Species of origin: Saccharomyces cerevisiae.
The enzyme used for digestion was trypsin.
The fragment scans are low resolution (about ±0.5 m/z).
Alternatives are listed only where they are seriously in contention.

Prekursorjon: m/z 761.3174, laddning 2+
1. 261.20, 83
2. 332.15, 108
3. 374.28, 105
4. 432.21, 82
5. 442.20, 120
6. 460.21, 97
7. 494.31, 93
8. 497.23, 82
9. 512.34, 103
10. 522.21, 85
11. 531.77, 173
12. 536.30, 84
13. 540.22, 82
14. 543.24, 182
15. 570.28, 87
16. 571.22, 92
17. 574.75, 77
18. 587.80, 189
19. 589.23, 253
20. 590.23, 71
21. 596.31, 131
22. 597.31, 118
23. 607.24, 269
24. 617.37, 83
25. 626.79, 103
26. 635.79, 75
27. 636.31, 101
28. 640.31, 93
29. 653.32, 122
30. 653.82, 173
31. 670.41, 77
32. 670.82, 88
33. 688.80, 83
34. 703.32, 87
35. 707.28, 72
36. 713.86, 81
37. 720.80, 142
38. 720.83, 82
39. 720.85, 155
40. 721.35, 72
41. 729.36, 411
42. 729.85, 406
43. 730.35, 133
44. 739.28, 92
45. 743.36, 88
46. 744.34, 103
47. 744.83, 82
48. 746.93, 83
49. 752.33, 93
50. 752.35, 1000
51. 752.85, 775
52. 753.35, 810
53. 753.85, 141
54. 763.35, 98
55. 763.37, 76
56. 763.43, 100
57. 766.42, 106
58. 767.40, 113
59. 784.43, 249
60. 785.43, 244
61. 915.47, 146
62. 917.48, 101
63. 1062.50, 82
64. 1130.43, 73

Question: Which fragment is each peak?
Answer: 261.20 -> y2 +NK; 374.28 -> y3 +L; 784.43 -> y7; 915.47 -> y8 +M; 1062.50 -> y9 +M(+15.99); 531.77 -> y9(2+); 653.32 -> y11(2+) +DQ; 332.15 -> b3 +ESD; 460.21 -> b4 +Q; 607.24 -> b5 +M(+15.99); 574.75 -> b10(2+); 494.31 -> y4-17; 766.42 -> y7-18; 767.40 -> y7-17; 442.20 -> b4-18; 589.23 -> b5-18; 721.35 -> b6-17; 1130.43 -> b10-18; 432.21 -> a4; 752.35 -> prec-18(2+)

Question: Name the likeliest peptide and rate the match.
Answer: {"ESDQM(+15.99)MDASHLNK": "99%"}

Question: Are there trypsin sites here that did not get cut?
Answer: Zero.

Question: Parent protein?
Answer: Restriction of telomere capping protein 5 (RTC5, Q12108), residues 374 to 386.

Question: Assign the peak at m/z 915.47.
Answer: m/z 915.47 is labelled y8, which refers to the last 8 residues (MDASHLNK), charge 1+.

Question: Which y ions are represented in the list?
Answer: y2, y3, y7, y8, y9 and y11.